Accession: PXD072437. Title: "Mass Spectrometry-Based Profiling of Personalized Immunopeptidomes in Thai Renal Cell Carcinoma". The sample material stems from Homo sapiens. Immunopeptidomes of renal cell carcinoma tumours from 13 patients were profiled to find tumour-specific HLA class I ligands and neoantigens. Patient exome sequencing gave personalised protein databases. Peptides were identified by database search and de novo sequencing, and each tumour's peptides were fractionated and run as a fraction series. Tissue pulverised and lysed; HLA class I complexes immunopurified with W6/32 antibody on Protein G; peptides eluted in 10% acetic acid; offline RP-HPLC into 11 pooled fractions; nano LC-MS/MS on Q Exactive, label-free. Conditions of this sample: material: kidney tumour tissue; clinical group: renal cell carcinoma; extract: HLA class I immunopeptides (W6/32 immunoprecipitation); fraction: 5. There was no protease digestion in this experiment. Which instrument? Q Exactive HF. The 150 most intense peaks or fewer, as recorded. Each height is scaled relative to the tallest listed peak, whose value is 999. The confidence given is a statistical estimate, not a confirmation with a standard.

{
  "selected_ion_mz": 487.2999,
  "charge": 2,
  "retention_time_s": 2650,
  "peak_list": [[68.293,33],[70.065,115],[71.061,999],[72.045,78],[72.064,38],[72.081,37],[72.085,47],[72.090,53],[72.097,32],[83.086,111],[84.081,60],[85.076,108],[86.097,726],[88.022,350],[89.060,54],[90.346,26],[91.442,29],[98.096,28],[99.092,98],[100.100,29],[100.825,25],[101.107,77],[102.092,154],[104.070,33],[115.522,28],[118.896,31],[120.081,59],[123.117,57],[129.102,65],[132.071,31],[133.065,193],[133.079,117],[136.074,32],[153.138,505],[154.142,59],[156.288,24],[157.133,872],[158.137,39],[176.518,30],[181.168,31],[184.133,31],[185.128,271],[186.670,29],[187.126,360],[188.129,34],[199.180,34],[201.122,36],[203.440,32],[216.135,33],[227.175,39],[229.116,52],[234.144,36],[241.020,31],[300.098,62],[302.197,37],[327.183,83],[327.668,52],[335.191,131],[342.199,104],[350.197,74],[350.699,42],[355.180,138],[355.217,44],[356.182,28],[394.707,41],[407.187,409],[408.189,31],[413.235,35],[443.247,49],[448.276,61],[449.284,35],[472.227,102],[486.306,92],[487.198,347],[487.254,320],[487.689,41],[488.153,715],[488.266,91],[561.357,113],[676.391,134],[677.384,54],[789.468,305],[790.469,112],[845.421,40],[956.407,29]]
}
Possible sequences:
#1 AILDISKTI: 95%
Mods: none | Molecular formula: C44H80N10O14 | Monoisotopic mass: 972.5855 Da | Precursor mass error: -0.3 ppm | Intensity explained: 28% | Neutral mass: 972.585 Da | Residues whose order the peaks leave open: A1-I2, S6-I9
Peak labels: 448.276 y4+, 561.357 y5+, 676.391 y6+, 789.468 y7+, 185.128 b2+, 413.235 b4+, 157.133 a2+, 342.199 internal ILD, 84.081 immonium K-NH3, 86.097 immonium L/I, 101.107 immonium K, 158.137 a2+ 13C, 790.469 y7+ 13C